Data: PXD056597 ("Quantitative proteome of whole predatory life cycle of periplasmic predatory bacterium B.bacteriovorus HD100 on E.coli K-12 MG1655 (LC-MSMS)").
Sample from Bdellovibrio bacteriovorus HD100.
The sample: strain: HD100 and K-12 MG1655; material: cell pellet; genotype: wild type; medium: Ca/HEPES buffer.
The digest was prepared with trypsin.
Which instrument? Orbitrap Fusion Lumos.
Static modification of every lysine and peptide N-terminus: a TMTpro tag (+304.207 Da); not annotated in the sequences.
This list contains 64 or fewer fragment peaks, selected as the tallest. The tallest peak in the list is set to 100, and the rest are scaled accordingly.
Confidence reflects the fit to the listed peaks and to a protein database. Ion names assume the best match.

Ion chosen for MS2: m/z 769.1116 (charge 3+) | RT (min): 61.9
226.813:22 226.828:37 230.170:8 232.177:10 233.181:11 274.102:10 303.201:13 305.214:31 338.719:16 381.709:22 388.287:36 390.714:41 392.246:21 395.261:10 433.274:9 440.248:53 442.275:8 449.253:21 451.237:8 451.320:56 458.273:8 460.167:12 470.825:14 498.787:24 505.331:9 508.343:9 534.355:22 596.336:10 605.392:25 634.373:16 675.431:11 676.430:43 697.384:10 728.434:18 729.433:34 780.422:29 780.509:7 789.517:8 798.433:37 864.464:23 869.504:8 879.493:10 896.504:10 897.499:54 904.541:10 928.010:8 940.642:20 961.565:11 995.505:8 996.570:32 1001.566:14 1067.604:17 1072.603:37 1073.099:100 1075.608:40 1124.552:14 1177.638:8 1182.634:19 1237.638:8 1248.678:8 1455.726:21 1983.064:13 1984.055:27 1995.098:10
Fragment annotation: y1 +K 451.320 | y3 +GK 940.642 | y3 2+ 470.825 | b1 +S 392.246 | b2 +I 505.331 | b3 +E 634.373 | b5 +TE 864.464 | b6 +M 995.505 | b7 +E 1124.552 | b8 +L 1237.638 | b11 2+ +QGK 928.010 | cleaved tag 305.214
Possible sequences:
* SIETEMELQGKK	0.90
Molecular formula: C82[13C]21H176N18[15N]6O31S; Theoretical neutral mass: 2304.3181 Da; Error: -2.2 ppm; Intensity explained: 17%; Backbone bonds with an ion: 9 of 11; Source protein: Glutathionylspermidine synthase pre-ATP-grasp-like domain-containing protein (Bd3526, Q6MHL5); Protein positions: 137-148; Order taken from the database: T4-E5, G10-K11